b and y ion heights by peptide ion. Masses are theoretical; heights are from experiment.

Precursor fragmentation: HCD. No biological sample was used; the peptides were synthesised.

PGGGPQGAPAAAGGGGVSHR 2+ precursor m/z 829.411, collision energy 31
<peaks>
[175.119,9] y(1)+
[212.103,2] b(3)+
[269.124,7] b(4)+
[312.178,2] y(2)+
[366.177,2] b(5)+
[399.210,4] y(3)+
[494.236,11] b(6)+
[518.768,2] y(12)++
[551.257,5] b(7)+
[555.300,1] y(5)+
[622.294,26] b(8)+
[669.343,3] y(7)+
[695.353,9] y(16)++
[723.863,1] y(17)++
[726.364,11] y(8)+
[752.374,3] y(18)++
[780.885,4] y(19)++
[790.384,3] b(10)+
[797.401,13] y(9)+
[861.421,2] b(11)+
[868.438,9] y(10)+
[932.458,3] b(12)+
[939.476,5] y(11)+
[1036.528,100] y(12)+
[1107.565,12] y(13)+
[1164.587,21] y(14)+
[1259.613,1] b(17)+
[1292.645,3] y(15)+
[1389.698,2] y(16)+
[1483.704,3] b(19)+
</peaks>

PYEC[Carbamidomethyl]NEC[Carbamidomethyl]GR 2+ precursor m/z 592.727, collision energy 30
<peaks>
[175.119,5] y(1)+
[232.140,8] y(2)+
[261.123,35] b(2)+
[390.166,15] b(3)+
[392.171,12] y(3)+
[398.147,2] y(6)++
[521.214,10] y(4)+
[544.200,6] y(8)++
[550.197,5] b(4)+
[635.257,16] y(5)+
[795.287,43] y(6)+
[924.330,100] y(7)+
[1087.393,59] y(8)+
</peaks>

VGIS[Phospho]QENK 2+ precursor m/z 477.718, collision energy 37
<peaks>
[147.113,93] y(1)+
[157.097,52] b(2)+
[261.156,100] y(2)+
[390.198,37] y(3)+
[518.257,38] y(4)+
[685.255,27] y(5)+
</peaks>

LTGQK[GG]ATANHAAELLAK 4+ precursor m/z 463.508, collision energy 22
<peaks>
[147.113,3] y(1)+
[215.139,20] b(2)+
[218.150,3] y(2)+
[321.682,6] b(5)++
[331.234,1] y(3)+
[357.201,5] b(6)++
[380.212,3] y(11)+++
[400.219,6] b(4)+
[403.891,1] y(12)+++
[407.725,2] b(7)++
[426.751,3] y(8)++
[443.243,1] b(8)++
[444.318,2] y(4)+
[483.772,5] y(9)++
[484.604,13] y(13)+++
[519.291,20] y(10)++
[527.290,9] y(14)+++
[545.293,4] b(15)+++
[546.297,74] y(15)+++
[568.972,2] b(16)+++
[569.814,77] y(11)++
[573.361,2] y(5)+
[579.980,100] y(16)+++
[605.333,42] y(12)++
[642.357,1] b(5)+
[644.398,9] y(6)+
[704.352,3] b(13)++
[713.394,3] b(6)+
[715.435,6] y(7)+
[726.402,7] y(13)++
[760.894,2] b(14)++
[852.494,1] y(8)+
</peaks>

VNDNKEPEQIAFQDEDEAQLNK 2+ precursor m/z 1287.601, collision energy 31
<peaks>
[147.113,4] y(1)+
[214.119,4] b(2)+
[261.156,21] y(2)+
[329.146,10] b(3)+
[374.240,20] y(3)+
[443.188,13] b(4)+
[502.298,14] y(4)+
[571.283,16] b(5)+
[573.336,18] y(5)+
[700.326,100] b(6)+
[702.378,19] y(6)+
[817.405,9] y(7)+
[926.421,7] b(8)+
[946.448,19] y(8)+
[1054.480,9] b(9)+
[1061.475,18] y(9)+
[1066.511,4] y(18)++
[1123.532,16] y(19)++
[1167.564,19] b(10)+
[1181.046,3] y(20)++
[1189.533,17] y(10)+
[1238.067,5] y(21)++
[1336.602,22] y(11)+
[1385.670,9] b(12)+
[1407.639,34] y(12)+
[1520.723,16] y(13)+
[1628.755,3] b(14)+
[1648.781,6] y(14)+
[1872.825,4] b(16)+
[1874.877,46] y(16)+
</peaks>

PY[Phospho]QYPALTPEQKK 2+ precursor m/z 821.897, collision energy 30
<peaks>
[147.113,4] y(1)+
[275.208,7] y(2)+
[341.090,37] b(2)+
[403.266,6] y(3)+
[469.148,71] b(3)+
[532.309,1] y(4)+
[629.362,51] y(5)+
[632.212,58] b(4)+
[729.264,4] b(5)+
[730.409,27] y(6)+
[773.371,5] y(12)++
[800.302,9] b(6)+
[843.493,9] y(7)+
[913.386,11] b(7)+
[914.531,8] y(8)+
[1011.583,100] y(9)+
[1014.433,12] b(8)+
[1174.647,24] y(10)+
[1240.529,1] b(10)+
[1302.705,7] y(11)+
</peaks>

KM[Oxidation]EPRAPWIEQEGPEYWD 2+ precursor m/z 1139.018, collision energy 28
<peaks>
[276.138,7] b(2)+
[320.124,11] y(2)+
[405.180,15] b(3)+
[483.187,7] y(3)+
[709.283,30] y(5)+
[729.371,15] b(6)+
[766.304,33] y(6)+
[784.880,11] b(13)++
[895.347,11] y(7)+
[897.928,67] b(15)++
[979.459,100] b(16)++
[1012.503,15] b(8)+
[1023.405,11] y(8)+
[1072.499,78] b(17)++
[1125.587,26] b(9)+
[1152.448,11] y(9)+
[1254.630,26] b(10)+
[1382.688,19] b(11)+
[1511.731,26] b(12)+
[1568.753,11] b(13)+
[1872.855,11] y(15)+
</peaks>

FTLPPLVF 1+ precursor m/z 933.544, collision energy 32
<peaks>
[166.086,1] y(1)+
[249.123,2] b(2)+
[265.155,3] y(2)+
[459.260,2] b(4)+
[475.292,9] y(4)+
[556.313,2] b(5)+
[572.344,100] y(5)+
[669.397,2] b(6)+
[768.465,4] b(7)+
</peaks>

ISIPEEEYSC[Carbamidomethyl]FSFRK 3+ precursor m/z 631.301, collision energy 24
<peaks>
[201.123,8] b(2)+
[676.801,2] y(10)++
[741.322,2] y(11)++
[789.848,100] y(12)++
[846.390,12] y(13)++
[889.906,15] y(14)++
[931.445,1] y(7)+
</peaks>

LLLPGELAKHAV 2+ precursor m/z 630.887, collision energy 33
<peaks>
[189.123,3] y(2)+
[227.175,98] b(2)+
[326.182,11] y(3)+
[340.259,8] b(3)+
[412.735,3] y(8)++
[454.277,7] y(4)+
[461.261,100] y(9)++
[517.803,28] y(10)++
[525.314,6] y(5)+
[638.398,5] y(6)+
[767.441,2] y(7)+
[824.462,9] y(8)+
[921.515,63] y(9)+
[1034.599,6] y(10)+
</peaks>

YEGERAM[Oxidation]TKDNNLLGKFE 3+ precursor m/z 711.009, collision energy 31
<peaks>
[148.060,59] y(1)+
[293.113,36] b(2)+
[295.129,100] y(2)+
[350.135,7] b(3)+
[423.224,20] y(3)+
[480.245,51] y(4)+
[541.750,7] b(9)++
[589.314,6] y(10)++
[593.329,39] y(5)+
[599.264,26] b(10)++
[639.838,6] y(11)++
[706.315,14] b(6)+
[713.307,22] b(12)++
[769.849,25] b(13)++
[820.456,9] y(7)+
[826.391,29] b(14)++
[853.351,10] b(7)+
[854.902,12] b(15)++
[918.949,29] b(16)++
[919.957,33] y(16)++
[934.499,14] y(8)+
[984.478,9] y(17)++
[1049.526,14] y(9)+
[1082.494,9] b(9)+
</peaks>

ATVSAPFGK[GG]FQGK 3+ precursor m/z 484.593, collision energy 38
<peaks>
[147.113,10] y(1)+
[173.092,35] b(2)+
[204.134,35] y(2)+
[240.134,14] y(4)++
[332.193,18] y(3)+
[359.193,2] b(4)+
[361.203,2] y(5)++
[463.248,7] y(7)++
[479.261,38] y(4)+
[511.775,100] y(8)++
[547.293,7] y(9)++
[674.351,1] b(7)+
[721.399,14] y(5)+
[778.421,58] y(6)+
[925.489,38] y(7)+
[1022.542,31] y(8)+
[1093.579,3] y(9)+
[1180.611,3] y(10)+
</peaks>